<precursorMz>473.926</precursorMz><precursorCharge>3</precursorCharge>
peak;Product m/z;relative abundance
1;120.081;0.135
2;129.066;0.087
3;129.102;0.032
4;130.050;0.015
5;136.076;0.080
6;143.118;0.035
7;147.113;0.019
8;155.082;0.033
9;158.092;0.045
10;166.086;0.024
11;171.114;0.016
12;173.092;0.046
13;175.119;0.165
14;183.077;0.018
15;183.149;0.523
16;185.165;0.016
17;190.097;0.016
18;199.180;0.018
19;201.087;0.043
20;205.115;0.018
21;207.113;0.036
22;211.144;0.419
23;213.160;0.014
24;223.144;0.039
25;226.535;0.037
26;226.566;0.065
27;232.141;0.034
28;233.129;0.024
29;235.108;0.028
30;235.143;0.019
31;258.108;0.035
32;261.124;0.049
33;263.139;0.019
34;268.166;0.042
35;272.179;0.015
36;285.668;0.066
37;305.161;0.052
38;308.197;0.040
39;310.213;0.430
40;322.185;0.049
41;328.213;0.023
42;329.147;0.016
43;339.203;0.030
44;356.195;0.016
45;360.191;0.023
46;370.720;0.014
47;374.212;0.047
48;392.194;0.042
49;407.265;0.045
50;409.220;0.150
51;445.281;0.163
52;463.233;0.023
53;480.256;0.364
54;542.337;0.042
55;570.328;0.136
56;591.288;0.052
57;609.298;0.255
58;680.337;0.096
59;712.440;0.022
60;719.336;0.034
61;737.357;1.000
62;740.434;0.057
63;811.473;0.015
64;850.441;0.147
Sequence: PIVYPIGAEASFR
Conf.: firm
Alternatives: none
Molecular formula: C67H102N16O18
Monoisotopic mass: 1418.7558 Da
Intensity explained: 86%
Protein: Elongation factor G (Ferpe_0029, H9U9J8)
Position in protein: 150-162
Organism: Fervidobacterium pennivorans
Residues the ladder does not order: P1-I2, Y4-P5
Peak annotations: y(1)+ at 175.119, y(2)+ at 322.185, y(3)+ at 409.220, y(3)++ at 205.115, y(4)+ at 480.256, y(5)+ at 609.298, y(6)+ at 680.337, y(7)+ at 737.357, y(8)+ at 850.441, b(2)+ at 211.144, b(3)+ at 310.213, b(5)+ at 570.328, b(7)+ at 740.434, b(8)+ at 811.473, y(1)-NH3+ at 158.092, y(2)-NH3+ at 305.161, y(3)-NH3+ at 392.194, y(4)-NH3+ at 463.233, y(5)-H2O+ at 591.288, a(2)+ at 183.149, a(5)+ at 542.337, a(7)+ at 712.440, int GA at 129.066, int IG-CO at 143.118, int IG at 171.114, int AE-CO at 173.092, int AE-H2O at 183.077, int IV-CO at 185.165, int AE at 201.087, int SF-CO at 207.113, int IV at 213.160, int YP-CO at 233.129, int SF at 235.108, int VY-CO at 235.143, int GAE at 258.108, int YP at 261.124, int VY at 263.139, int PIG at 268.166, int GAEA at 329.147, int PIGA at 339.203, int VYP at 360.191, imm F at 120.081, imm Y at 136.076

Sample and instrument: The sample material stems from Fervidobacterium pennivorans DSM 9078. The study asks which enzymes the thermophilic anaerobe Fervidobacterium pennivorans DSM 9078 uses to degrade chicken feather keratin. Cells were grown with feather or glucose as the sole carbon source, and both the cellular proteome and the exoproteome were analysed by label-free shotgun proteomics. Conditions of this sample: strain: DSM 9078; genome: CP003260. The protein sample was treated with trypsin for digestion. Analysis was carried out on Orbitrap Exploris 480.